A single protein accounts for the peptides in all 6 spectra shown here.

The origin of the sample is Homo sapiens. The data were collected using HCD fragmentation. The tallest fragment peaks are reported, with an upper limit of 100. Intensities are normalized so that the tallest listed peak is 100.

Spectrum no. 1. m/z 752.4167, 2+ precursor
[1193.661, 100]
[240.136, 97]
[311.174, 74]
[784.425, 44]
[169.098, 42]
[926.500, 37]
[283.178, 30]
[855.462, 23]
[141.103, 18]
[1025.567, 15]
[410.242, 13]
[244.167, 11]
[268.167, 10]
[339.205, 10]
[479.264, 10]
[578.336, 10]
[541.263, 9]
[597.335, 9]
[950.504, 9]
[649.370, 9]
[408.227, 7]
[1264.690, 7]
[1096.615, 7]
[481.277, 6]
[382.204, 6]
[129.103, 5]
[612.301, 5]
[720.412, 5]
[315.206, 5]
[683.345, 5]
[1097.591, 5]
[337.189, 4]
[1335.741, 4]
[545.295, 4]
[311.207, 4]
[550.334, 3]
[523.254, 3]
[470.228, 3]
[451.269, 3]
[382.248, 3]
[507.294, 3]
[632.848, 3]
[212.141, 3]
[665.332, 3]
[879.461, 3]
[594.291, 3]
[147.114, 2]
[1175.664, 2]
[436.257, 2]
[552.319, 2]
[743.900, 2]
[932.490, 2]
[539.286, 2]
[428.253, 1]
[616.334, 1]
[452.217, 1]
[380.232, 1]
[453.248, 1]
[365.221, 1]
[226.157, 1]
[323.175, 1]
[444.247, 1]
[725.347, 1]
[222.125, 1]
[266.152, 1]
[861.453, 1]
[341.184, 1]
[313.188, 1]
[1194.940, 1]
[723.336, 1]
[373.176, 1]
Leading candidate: PAAAPAVAAPAATEAPK
Estimated confidence: confident
Other contenders: none in contention
Fragment annotation:
129.103 y1-H2O
141.103 a2
147.114 y1
169.098 b2
212.141 a3
222.125 b3-H2O
226.157 y2-H2O
240.136 b3
244.167 y2
268.167 int(PAV)
283.178 a4
311.174 b4
313.188 int(AVAA)
315.206 y3
339.205 int(APAV)
341.184 int(PAAT)
373.176 int(AATE)
380.232 a5
408.227 b5
410.242 int(PAVAA)
444.247 y4
451.269 a6
470.228 int(PAATE)
479.264 b6
507.294 int(PAVAAP)
541.263 int(PAATEA)
545.295 y5
578.336 b7
597.335 y13++
616.334 y6
632.848 y14++
649.370 b8
720.412 b9
743.900 parent-NH3++
784.425 y8
855.462 y9
926.500 y10
1025.567 y11
1096.615 y12
1193.661 y13
1264.690 y14
1335.741 y15

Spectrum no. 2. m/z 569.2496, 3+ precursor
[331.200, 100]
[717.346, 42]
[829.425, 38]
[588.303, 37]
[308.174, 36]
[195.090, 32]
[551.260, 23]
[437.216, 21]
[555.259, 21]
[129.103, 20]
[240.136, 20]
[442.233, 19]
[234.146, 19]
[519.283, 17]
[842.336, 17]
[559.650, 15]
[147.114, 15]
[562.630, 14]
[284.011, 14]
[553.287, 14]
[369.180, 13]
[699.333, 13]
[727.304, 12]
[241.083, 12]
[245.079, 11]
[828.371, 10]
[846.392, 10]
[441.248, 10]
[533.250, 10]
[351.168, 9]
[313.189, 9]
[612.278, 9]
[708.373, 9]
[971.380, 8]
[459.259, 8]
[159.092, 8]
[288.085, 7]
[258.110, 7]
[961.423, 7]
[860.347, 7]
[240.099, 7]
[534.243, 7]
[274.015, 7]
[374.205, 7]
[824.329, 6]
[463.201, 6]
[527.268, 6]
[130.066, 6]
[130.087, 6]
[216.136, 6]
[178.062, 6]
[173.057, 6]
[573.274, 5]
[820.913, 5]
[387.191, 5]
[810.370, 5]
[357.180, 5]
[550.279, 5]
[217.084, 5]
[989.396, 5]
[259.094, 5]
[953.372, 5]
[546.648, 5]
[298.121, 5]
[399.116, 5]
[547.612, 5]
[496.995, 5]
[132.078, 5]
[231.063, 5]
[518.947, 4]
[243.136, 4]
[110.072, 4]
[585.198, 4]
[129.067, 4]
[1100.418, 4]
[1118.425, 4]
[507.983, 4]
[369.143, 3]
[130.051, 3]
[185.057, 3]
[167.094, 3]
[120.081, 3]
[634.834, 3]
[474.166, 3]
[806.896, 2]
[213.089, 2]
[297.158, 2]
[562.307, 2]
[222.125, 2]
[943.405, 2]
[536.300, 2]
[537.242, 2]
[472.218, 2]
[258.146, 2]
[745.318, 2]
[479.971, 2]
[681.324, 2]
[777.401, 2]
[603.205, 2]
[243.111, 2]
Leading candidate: EKEWGDDEEEQPSK
Estimated confidence: confident
Other contenders: none in contention
Fragment annotation:
129.103 y1-H2O
130.087 y1-NH3
147.114 y1
159.092 W immonium
173.057 int(GD)
216.136 y2-H2O
217.084 int(DE-CO)
231.063 int(DD)
234.146 y2
240.099 int(EQ-H2O)
240.136 b2-H2O
241.083 int(EE-H2O)
245.079 int(DE)
258.110 int(EQ)
258.146 b2
259.094 int(EE)
288.085 int(GDD)
313.189 y3-H2O
331.200 y3
369.180 b3-H2O
387.191 b3
441.248 y4-H2O
442.233 y4-NH3
459.259 y4
474.166 int(WGDD)
555.259 b4-H2O
573.274 b4
588.303 y5
612.278 b5-H2O
699.333 y6-H2O
717.346 y6
727.304 b6-H2O
745.318 b6
828.371 y7-H2O
842.336 b7-H2O
846.392 y7
860.347 b7
943.405 y8-H2O
961.423 y8
971.380 b8-H2O
989.396 b8
1100.418 b9-H2O
1118.425 b9

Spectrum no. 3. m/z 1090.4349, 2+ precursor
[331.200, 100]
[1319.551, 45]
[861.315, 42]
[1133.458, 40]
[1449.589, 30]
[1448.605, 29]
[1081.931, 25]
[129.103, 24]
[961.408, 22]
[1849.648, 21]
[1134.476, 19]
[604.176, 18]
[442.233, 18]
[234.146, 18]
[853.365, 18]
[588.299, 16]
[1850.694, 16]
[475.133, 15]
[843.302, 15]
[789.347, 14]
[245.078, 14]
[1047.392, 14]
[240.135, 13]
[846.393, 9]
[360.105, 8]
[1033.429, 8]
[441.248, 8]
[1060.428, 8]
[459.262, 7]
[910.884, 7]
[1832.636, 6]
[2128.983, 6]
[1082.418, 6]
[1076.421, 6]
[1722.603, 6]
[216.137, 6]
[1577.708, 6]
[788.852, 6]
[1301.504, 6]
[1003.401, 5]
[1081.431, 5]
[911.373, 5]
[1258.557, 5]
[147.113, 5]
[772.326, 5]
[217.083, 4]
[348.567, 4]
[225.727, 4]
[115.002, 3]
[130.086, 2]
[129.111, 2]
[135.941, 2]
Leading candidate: DEDDEKEWGDDEEEQPSK
Estimated confidence: confident
Other contenders: none in contention
Fragment annotation:
129.103 y1-H2O
130.086 y1-NH3
147.113 y1
216.137 y2-H2O
217.083 a2
234.146 y2
245.078 b2
331.200 y3
360.105 b3
441.248 y4-H2O
442.233 y4-NH3
459.262 y4
475.133 b4
588.299 y5
604.176 b5
788.852 y13++
843.302 b7-H2O
846.393 y7
853.365 y14++
861.315 b7
910.884 y15++
961.408 y8
1047.392 b8
1076.421 y9
1081.431 parent-H2O++
1081.931 parent-NH3++
1133.458 y10
1301.504 y11-H2O
1319.551 y11
1448.605 y12
1832.636 b15-NH3
1849.648 b15

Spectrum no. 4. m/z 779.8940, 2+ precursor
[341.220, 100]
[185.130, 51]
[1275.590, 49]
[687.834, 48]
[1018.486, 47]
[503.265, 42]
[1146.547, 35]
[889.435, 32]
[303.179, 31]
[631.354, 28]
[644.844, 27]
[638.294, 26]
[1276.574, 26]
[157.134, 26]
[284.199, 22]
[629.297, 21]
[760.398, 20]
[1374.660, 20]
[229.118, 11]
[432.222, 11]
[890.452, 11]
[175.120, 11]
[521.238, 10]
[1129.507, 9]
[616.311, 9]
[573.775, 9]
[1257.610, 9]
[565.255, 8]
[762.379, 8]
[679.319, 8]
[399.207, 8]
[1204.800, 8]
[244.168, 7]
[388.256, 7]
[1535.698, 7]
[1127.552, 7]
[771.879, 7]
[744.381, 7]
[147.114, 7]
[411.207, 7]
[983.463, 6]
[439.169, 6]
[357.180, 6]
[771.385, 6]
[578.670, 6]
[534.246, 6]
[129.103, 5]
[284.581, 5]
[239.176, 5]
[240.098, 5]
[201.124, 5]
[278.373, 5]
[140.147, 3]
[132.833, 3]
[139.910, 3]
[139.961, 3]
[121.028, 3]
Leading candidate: ALVQ[+0.9840]QEEEKAEQR
Estimated confidence: confident
Other contenders: none in contention
Fragment annotation:
157.134 a2
175.120 y1
185.130 b2
201.124 int(VQ[+0.9840]-CO)
229.118 int(VQ[+0.9840])
284.199 b3
303.179 y2
357.180 int(VQ[+0.9840]Q)
432.222 y3
503.265 y4
573.775 y9++
629.297 y10-H2O++
631.354 y5
638.294 y10++
679.319 y11-NH3++
687.834 y11++
744.381 y12++
760.398 y6
771.385 parent-NH3++
889.435 y7
1018.486 y8
1127.552 b10
1129.507 y9-NH3
1146.547 y9
1275.590 y10
1374.660 y11

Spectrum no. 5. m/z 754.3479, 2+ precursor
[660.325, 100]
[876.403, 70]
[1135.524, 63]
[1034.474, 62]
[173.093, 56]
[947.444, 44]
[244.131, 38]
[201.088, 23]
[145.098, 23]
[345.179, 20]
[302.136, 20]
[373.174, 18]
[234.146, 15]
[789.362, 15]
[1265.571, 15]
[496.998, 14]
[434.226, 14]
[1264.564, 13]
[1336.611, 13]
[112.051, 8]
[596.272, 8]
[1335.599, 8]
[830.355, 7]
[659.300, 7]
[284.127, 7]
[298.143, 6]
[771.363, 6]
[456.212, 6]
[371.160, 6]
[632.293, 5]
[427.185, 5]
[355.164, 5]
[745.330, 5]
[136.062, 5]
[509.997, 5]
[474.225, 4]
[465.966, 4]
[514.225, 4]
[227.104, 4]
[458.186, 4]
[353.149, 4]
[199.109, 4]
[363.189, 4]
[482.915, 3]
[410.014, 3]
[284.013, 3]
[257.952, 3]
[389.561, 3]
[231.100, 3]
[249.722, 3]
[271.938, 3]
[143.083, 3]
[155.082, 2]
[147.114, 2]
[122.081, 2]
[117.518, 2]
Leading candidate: TAAETSASEPEAESK
Estimated confidence: confident
Other contenders: none in contention
Fragment annotation:
143.083 int(AA)
145.098 a2
147.114 y1
155.082 b2-H2O
173.093 b2
199.109 int(EP-CO)
201.088 int(AE)
227.104 int(EP)
231.100 int(ET)
234.146 y2
244.131 b3
284.127 int(AET-H2O)
298.143 int(PEA)
302.136 int(AET)
345.179 y3-H2O
355.164 b4-H2O
363.189 y3
373.174 b4
427.185 int(EPEA)
434.226 y4
456.212 b5-H2O
474.225 b5
632.293 b7
659.300 y13-H2O++
660.325 y6
771.363 y7-H2O
789.362 y7
830.355 b9-H2O
876.403 y8
947.444 y9
1034.474 y10
1135.524 y11
1264.564 y12
1265.571 y12 isotope
1335.599 y13

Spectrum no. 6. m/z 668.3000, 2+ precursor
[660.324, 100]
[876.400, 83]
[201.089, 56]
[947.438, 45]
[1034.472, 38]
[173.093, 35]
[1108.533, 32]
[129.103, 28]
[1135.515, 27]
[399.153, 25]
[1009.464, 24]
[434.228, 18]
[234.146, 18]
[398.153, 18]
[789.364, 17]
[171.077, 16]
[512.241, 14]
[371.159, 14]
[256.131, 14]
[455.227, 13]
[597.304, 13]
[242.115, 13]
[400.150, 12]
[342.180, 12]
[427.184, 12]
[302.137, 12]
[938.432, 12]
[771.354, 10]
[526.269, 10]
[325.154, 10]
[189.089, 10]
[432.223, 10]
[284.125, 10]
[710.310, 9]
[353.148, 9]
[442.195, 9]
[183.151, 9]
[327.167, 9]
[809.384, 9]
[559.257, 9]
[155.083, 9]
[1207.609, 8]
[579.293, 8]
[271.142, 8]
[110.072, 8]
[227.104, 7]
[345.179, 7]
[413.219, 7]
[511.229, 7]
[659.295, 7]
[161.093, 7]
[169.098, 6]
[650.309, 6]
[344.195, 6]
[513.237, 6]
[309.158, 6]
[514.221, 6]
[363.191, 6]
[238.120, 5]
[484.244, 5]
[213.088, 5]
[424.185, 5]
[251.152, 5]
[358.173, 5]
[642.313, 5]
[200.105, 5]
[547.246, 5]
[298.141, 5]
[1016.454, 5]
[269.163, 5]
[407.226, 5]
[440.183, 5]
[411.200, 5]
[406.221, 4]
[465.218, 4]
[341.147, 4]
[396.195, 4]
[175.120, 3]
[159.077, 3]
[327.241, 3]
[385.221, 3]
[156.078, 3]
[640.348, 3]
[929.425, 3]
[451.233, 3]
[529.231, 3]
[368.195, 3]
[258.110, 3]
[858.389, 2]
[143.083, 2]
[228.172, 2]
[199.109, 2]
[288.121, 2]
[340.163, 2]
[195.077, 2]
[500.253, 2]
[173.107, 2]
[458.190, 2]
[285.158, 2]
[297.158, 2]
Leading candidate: AETSASEPEAESK
Estimated confidence: probable
Other contenders: none in contention
Fragment annotation:
129.103 y1-H2O
159.077 int(SA)
161.093 int(TS-CO)
171.077 int(TS-H2O)
173.093 a2
189.089 int(TS)
199.109 int(EP-CO)
201.089 b2
227.104 int(EP)
234.146 y2
284.125 b3-H2O
288.121 int(ASE)
298.141 int(PEA)
302.137 b3
345.179 y3-H2O
363.191 y3
371.159 b4-H2O
427.184 int(EPEA)
434.228 y4
442.195 b5-H2O
465.218 y9-H2O++
514.221 int(PEAES)
529.231 b6-H2O
559.257 y11-H2O++
642.313 y6-H2O
659.295 parent-H2O++
660.324 y6
771.354 y7-H2O
789.364 y7
858.389 y8-H2O
876.400 y8
929.425 y9-H2O
947.438 y9
1016.454 y10-H2O
1034.472 y10
1135.515 y11

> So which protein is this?
Spliceosome associated factor 3, U4/U6 recycling protein (SART3, Q15020).

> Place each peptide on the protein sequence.
TAAETSASEPEAESK (3-17), AETSASEPEAESK (5-17), ALVQQEEEKAEQR (589-601), DEDDEKEWGDDEEEQPSK (626-643), EKEWGDDEEEQPSK (630-643), PAAAPAVAAPAATEAPK (934-950).

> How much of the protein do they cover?
Residues covered: 63; residues in the protein: 963; coverage: 7%.